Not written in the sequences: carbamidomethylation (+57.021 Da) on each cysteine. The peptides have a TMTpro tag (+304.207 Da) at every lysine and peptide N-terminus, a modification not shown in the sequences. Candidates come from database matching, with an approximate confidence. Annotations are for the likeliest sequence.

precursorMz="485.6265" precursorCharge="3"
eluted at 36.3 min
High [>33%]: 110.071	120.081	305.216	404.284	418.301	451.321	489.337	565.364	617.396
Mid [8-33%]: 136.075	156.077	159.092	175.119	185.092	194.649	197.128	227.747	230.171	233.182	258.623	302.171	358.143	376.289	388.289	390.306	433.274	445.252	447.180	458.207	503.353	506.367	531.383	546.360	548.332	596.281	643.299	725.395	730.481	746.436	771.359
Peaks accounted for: {"451.321": "y1", "565.364": "y2", "725.395": "y3", "418.301": "b1", "489.337": "b2", "617.396": "b3", "730.481": "b4", "390.306": "a1", "305.216": "tag ion"}
Candidate: IAQLCNK (0.99)
Modifications: only the fixed ones
Calculated monoisotopic mass: 1453.8572 Da
Error: +0.3 ppm
Explained intensity: 40%
Backbone bonds with an ion: 6 of 6
Protein: Trifunctional purine biosynthetic protein adenosine-3 (GART, P22102)
Protein's organism: Homo sapiens
Measured neutral mass: 1453.858 Da

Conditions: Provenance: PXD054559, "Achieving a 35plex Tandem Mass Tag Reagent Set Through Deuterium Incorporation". The sample under study is from Homo sapiens. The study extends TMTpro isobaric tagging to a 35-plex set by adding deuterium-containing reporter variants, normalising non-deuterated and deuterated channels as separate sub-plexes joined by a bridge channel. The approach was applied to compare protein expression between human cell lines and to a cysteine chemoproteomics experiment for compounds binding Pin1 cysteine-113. Protein digestion was performed with trypsin. MS2 fragmentation method: HCD.